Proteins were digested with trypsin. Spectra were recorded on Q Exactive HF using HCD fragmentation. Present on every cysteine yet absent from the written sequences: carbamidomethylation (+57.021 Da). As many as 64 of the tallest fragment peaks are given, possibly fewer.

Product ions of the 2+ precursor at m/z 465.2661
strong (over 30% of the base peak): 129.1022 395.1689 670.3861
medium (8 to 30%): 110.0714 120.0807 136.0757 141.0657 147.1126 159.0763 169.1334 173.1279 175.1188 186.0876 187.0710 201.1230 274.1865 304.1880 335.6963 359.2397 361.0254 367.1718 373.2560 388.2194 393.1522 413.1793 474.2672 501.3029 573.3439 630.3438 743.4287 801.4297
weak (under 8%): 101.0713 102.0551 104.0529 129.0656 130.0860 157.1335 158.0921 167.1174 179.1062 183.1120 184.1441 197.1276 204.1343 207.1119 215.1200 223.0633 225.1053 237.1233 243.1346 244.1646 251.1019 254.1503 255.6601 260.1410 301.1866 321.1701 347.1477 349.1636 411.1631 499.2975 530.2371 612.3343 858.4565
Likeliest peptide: KMPVDAIR, 99%
Modified residues: none | Formula: C40H72N12O11S | Theoretical neutral mass: 928.5164 Da | Precursor error: +1.3 ppm | Explained intensity: 24% | Backbone bonds with an ion: 6 of 7 | Neutral mass: 928.518 Da | Order not shown by the fragments: A6-I7
Peak labels: 104.0529 imm M, 158.0921 y1-17, 175.1188 y1, 260.1410 b2, 335.6963 y6(2+), 359.2397 y3, 474.2672 y4, 573.3439 y5, 670.3861 y6, 801.4297 y7
Likely co-fragmented peptide: ADIEISGPK (2+), giving 147.1126 y1, 187.0710 b2, 244.1646 y2, 301.1866 y3, 388.2194 y4, 501.3029 y5, 630.3438 y6, 743.4287 y7, 858.4565 y8